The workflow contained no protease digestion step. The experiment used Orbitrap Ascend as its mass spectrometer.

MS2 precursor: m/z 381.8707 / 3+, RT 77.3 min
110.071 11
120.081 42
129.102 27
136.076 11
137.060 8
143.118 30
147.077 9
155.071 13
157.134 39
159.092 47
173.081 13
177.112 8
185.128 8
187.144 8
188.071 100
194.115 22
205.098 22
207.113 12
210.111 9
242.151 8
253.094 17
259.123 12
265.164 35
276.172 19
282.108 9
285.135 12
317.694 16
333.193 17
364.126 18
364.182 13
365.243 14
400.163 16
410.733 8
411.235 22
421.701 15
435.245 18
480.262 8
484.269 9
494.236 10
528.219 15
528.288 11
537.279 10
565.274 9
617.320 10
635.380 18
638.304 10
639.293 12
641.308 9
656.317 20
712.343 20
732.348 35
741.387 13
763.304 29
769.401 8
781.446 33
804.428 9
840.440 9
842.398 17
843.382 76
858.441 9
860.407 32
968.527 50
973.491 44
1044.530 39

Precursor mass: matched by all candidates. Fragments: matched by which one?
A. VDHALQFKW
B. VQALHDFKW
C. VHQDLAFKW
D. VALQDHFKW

VALQDHFKW, choice D. b and y ions matched to peaks: 4 for A, 5 for B, 4 for C and 8 for D.

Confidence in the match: 99%
Fragment ions: {"843.382": "y6-NH3+", "159.092": "Imm-W", "973.491": "y7+", "120.081": "Imm-F", "1044.530": "y8+", "732.348": "y5+", "860.407": "y6+", "143.118": "a2+", "205.098": "y1+", "333.193": "y2+", "842.398": "y6-H2O+", "400.163": "internal DHF", "421.701": "y6-H2O++", "528.219": "internal QDHF", "110.071": "Imm-H", "617.320": "y4+", "494.236": "internal LQDH", "480.262": "y3+"}